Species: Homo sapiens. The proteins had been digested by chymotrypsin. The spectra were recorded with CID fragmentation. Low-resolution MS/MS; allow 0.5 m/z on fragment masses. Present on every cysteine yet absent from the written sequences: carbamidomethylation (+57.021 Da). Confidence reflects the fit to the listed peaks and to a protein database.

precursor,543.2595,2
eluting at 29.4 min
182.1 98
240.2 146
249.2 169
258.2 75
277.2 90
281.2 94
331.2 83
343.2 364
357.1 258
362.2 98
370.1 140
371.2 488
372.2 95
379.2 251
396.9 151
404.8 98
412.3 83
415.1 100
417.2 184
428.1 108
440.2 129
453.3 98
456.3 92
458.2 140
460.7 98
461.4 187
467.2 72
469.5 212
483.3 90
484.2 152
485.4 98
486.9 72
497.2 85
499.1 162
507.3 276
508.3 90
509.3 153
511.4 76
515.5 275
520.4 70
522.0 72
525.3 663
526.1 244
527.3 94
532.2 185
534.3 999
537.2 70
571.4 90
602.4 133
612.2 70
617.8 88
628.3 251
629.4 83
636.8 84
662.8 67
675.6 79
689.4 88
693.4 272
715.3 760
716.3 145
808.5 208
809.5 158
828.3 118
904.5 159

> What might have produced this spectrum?
VSAISGSGGSTY
Match confidence: almost certain, 99%

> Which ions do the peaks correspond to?
mz,ion
182.1,y1
240.2,b3-H2O
258.2,b3
343.2,a4
370.1,y3
371.2,b4
372.2,b4 M+1
440.2,b5-H2O
458.2,b5
467.2,y5-NH3
484.2,y5
497.2,b6-H2O
534.3,prec-H2O 2+
571.4,y6
602.4,b7
628.3,y7
629.4,y7 M+1
715.3,y8
828.3,y9
904.5,b11

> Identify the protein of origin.
Immunoglobulin heavy variable 3-23 (IGHV3-23, P01764), residues 67 to 78.

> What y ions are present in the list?
y1, y3, y5, y6, y7, y8 and y9.

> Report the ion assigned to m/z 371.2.
The peak at m/z 371.2 belongs to b4, i.e. the first 4 residues (VSAI), charge 1+.

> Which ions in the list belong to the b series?
b3, b4, b5, b7 and b11.